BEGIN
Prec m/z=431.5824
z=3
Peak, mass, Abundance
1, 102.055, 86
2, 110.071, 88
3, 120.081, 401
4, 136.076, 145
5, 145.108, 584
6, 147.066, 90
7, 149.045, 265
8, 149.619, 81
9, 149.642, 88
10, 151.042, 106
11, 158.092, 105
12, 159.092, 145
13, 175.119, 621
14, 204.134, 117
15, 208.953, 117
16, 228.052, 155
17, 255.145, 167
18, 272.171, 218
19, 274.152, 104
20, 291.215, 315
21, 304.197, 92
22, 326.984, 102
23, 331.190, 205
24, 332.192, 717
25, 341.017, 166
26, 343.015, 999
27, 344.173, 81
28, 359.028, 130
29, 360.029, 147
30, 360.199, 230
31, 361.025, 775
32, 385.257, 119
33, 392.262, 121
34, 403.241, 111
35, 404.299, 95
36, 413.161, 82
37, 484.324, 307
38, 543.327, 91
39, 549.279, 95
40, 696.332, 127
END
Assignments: E immonium (102.055), F immonium (120.081), intact tag (145.108), y1-NH3 (158.092), y1 (175.119), y2-NH3 (255.145), y2 (272.171), y3 (385.257), y4 (484.324), b4-H2O (549.279), b5 (696.332)
Top candidate: (itraq4)-FSTSEIVIPR
Estimated confidence: confident
Not ruled out: nothing close
Monoisotopic mass: 1291.7258 Da | Matched intensity: 32% | Cleavages seen: 5 of 9 | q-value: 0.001 | Order not fixed by the main ion series: F1-E5

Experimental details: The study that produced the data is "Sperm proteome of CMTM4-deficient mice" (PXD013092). Material from Mus musculus was analysed. Sample conditions: material: sperm; itraq mix: Cmtm4 knockout and wild type. The digesting enzyme was trypsin. Spectra from Q Exactive.